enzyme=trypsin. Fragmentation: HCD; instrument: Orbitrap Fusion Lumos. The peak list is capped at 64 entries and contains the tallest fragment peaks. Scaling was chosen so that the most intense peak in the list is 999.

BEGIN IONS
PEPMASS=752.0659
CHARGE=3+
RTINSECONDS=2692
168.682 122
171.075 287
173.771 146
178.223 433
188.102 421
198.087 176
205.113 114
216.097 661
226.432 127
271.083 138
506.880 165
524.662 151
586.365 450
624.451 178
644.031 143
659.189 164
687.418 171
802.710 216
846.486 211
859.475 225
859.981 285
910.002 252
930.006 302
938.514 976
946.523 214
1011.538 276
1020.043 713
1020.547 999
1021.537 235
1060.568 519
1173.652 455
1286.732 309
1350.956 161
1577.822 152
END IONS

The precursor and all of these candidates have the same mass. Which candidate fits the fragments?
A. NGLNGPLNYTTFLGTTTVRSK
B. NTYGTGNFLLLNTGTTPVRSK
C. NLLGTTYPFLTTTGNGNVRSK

B (NTYGTGNFLLLNTGTTPVRSK). Counting the matched b and y ions gives 0 for A, 10 for B and 0 for C.

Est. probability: 0.99
Assignments: y5 = 586.365, y9 = 946.523, y10 +N = 1060.568, y11 +L = 1173.652, y12 +L = 1286.732, y16^2 = 859.475, y17^2 +T = 910.002, y18^2 +G = 938.514, y19^2 +Y = 1020.043, b2 +NT = 216.097, y18-NH3^2 = 930.006, y19-NH3^2 = 1011.538, b2-H2O = 198.087, a2 = 188.102, y16^2 isotope = 859.981, y19^2 isotope = 1020.547